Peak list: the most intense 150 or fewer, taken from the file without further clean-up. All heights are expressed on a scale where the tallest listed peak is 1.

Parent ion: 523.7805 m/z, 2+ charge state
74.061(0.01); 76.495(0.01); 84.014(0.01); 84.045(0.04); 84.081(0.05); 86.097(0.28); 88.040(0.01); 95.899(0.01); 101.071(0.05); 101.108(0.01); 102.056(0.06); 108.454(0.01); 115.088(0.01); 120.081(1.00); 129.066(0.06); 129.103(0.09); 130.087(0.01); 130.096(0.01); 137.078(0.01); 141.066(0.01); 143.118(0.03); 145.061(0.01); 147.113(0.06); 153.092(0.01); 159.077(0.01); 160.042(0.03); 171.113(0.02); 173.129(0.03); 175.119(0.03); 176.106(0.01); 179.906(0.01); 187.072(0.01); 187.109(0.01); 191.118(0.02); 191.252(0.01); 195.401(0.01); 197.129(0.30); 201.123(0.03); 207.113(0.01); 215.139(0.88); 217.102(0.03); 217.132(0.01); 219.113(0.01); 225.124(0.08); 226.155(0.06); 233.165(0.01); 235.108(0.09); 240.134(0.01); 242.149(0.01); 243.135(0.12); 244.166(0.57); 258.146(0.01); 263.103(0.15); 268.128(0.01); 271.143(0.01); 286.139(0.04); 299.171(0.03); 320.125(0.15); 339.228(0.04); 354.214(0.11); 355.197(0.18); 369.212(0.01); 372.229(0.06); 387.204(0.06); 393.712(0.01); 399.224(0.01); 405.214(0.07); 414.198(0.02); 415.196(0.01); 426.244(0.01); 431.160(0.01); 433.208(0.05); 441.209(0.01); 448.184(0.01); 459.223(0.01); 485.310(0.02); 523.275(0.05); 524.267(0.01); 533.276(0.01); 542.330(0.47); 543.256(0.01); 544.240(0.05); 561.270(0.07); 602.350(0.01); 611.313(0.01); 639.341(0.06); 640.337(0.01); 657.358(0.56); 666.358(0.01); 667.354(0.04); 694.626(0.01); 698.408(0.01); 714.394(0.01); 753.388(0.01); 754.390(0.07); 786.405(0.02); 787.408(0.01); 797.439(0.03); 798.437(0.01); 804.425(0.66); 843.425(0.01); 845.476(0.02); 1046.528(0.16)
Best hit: EIFDGIQPK
Match confidence: 0.99
PTMs: none; Chemical formula: C48H75N11O15; Precursor error: +1.9 ppm; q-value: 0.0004; Protein match: Exportin-2 (CSE1L, P55060); Position in protein: 808-816; Species: Homo sapiens; Order not fixed by the main ion series: E1-I2
Assigned peaks: 84.045 imm(E-H2O), 84.081 imm(K-NH3), 86.097 imm(L/I), 88.040 imm(D), 101.071 imm(Q), 101.108 imm(K), 102.056 a1, 120.081 imm(F), 129.103 y1-H2O, 130.087 y1-NH3, 143.118 internal GI-CO, 147.113 y1, 171.113 internal GI, 215.139 a2, 225.124 b2-H2O, 226.155 y2-H2O, 235.108 internal FD-CO, 242.149 internal IQ, 243.135 b2, 244.166 y2, 263.103 internal FD, 286.139 internal DGI, 299.171 internal GIQ, 320.125 internal FDG, 354.214 y3-H2O, 355.197 y3-NH3, 372.229 y3, 393.712 y7-H2O^2, 414.198 internal DGIQ, 433.208 internal IFDG, 485.310 y4, 542.330 y5, 544.240 b5-H2O, 657.358 y6, 804.425 y7

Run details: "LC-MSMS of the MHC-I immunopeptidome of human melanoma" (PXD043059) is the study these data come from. Sample from Homo sapiens. Conditions of this sample: extract: MHC class I immunoprecipitated peptides. No protease was used to prepare these peptides. Instrument = orbitrap.